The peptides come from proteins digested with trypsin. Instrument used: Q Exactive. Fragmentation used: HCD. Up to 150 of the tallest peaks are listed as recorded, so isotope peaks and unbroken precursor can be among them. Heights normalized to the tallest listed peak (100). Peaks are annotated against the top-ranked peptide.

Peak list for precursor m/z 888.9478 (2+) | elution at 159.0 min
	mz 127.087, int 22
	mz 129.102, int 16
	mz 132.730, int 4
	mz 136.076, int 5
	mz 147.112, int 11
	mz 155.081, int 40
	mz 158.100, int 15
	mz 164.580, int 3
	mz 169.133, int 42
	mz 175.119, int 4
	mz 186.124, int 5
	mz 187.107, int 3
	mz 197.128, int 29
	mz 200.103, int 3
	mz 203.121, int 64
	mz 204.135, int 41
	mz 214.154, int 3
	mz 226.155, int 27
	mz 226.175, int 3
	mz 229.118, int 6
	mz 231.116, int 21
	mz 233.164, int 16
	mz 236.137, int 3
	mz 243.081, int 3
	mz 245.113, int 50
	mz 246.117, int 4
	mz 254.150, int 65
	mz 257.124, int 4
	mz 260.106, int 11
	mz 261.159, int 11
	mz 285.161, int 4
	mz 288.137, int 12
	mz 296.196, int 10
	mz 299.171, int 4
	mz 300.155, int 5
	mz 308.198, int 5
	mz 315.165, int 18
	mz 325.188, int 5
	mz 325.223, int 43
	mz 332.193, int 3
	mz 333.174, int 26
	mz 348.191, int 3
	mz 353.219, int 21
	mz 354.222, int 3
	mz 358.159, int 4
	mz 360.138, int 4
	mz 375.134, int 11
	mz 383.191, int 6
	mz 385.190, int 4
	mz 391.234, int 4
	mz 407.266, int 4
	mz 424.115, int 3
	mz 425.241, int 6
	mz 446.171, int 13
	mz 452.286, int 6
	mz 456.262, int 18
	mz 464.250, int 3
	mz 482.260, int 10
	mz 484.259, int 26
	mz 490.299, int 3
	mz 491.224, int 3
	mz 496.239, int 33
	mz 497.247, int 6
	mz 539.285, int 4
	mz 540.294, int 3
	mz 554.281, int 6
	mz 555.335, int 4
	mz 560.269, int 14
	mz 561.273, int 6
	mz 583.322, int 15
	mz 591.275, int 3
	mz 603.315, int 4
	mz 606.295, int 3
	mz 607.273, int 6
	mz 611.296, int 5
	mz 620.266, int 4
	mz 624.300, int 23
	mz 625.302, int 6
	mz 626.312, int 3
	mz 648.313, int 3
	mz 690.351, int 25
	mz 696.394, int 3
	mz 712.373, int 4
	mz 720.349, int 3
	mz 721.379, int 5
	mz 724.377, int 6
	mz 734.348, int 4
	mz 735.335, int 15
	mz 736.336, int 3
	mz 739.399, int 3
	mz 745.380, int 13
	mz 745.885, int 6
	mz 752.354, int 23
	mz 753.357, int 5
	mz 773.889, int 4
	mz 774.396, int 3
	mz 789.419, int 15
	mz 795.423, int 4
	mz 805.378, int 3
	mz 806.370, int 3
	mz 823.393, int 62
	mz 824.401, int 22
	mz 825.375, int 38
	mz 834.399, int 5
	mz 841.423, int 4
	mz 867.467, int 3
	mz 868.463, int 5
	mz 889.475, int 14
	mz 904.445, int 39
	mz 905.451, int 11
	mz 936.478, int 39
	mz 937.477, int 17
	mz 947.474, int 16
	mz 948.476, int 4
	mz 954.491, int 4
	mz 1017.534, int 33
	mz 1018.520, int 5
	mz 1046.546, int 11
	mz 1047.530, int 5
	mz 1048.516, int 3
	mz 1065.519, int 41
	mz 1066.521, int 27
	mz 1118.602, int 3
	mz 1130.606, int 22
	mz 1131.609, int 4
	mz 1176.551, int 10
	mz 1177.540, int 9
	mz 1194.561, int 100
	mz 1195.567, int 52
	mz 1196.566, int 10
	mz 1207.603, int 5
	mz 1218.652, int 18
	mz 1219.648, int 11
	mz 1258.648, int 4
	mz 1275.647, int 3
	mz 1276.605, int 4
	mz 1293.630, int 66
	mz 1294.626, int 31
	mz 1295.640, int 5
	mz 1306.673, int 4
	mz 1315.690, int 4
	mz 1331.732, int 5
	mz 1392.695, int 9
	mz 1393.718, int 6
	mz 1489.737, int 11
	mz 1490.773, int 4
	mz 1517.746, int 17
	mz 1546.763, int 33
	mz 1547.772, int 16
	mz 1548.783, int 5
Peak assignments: 129.10 is y1-H2O; 136.08 is imm Y; 147.11 is y1; 186.12 is y2-H2O; 187.11 is y2-NH3; 203.12 is a2; 204.14 is y2; 231.12 is b2; 296.20 is int PVV; 315.17 is y3-H2O; 333.17 is y3; 358.16 is int DEI; 491.22 is int AQQY; 496.24 is y4; 497.25 is y4 iso1; 606.30 is y5-H2O; 607.27 is y5-NH3; 624.30 is y5; 625.30 is y5 iso1; 712.37 is b7; 734.35 is y6-H2O; 735.34 is y6-NH3; 736.34 is y6-NH3 iso1; 752.35 is y6; 753.36 is y6 iso1; 773.89 is y14++; 774.40 is y14++ iso1; 805.38 is y7-H2O; 806.37 is y7-NH3; 823.39 is y7; 824.40 is y7 iso1; 841.42 is b8; 936.48 is y8; 937.48 is y8 iso1; 954.49 is b9; 1047.53 is y9-H2O; 1065.52 is y9; 1066.52 is y9 iso1; 1546.76 is y14; 1547.77 is y14 iso1; 1548.78 is y14 iso2
ID: MVAPVVDEIAQQYEGK
Reliability: secure
Alternatives: none
Theoretical neutral mass: 1775.8764 Da; Explained intensity: 32%; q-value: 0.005; Order not shown by the fragments: M1-V2, A3-D7